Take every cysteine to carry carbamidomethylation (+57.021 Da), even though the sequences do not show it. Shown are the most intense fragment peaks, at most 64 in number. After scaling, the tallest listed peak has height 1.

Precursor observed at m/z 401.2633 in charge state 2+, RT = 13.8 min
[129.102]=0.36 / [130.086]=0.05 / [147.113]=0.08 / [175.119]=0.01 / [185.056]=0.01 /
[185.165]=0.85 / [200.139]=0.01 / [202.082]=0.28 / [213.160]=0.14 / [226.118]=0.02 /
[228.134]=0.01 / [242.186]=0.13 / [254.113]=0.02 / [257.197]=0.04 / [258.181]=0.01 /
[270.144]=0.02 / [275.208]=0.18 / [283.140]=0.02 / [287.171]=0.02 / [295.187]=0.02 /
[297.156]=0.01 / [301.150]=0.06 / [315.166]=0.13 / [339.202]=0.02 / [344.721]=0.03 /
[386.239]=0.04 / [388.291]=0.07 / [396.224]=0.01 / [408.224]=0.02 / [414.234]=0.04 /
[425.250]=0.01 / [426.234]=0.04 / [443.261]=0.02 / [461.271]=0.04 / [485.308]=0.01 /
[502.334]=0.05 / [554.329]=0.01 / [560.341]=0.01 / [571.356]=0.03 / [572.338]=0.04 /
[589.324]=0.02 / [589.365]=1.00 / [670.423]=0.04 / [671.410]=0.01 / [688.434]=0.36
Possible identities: {"LVSNKLK": 0.55, "LVSNLKK": 0.40}
The order of two neighbouring residues is in doubt.
Observed mass: 800.512 Da
Peak annotations (first sequence): y5 = 589.365; a2 = 185.165; y6 = 688.434; y1-H2O = 129.102; internal SN = 202.082; b2 = 213.160; y2-H2O = 242.186; y1 = 147.113; y3 = 388.291; internal VSN = 301.150; y4 = 502.334; y1-NH3 = 130.086; b4 = 414.234; a4 = 386.239; y6-H2O = 670.423; y5-NH3 = 572.338; y5-H2O = 571.356; y6^2 = 344.721; internal SNKL = 443.261; internal VSN-H2O = 283.140; y5^2 = 295.187; y6-NH3 = 671.410; y4-NH3 = 485.308; b4-H2O = 396.224

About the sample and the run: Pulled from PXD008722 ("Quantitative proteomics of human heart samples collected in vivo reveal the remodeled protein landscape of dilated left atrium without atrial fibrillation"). Taxonomy: Homo sapiens. The sample: material: right atrium biopsy; clinical group: mitral valve regurgitation; fraction: 1. Enzymatic digestion was performed using trypsin. For these measurements the instrument was Q Exactive and fragmentation was done by HCD.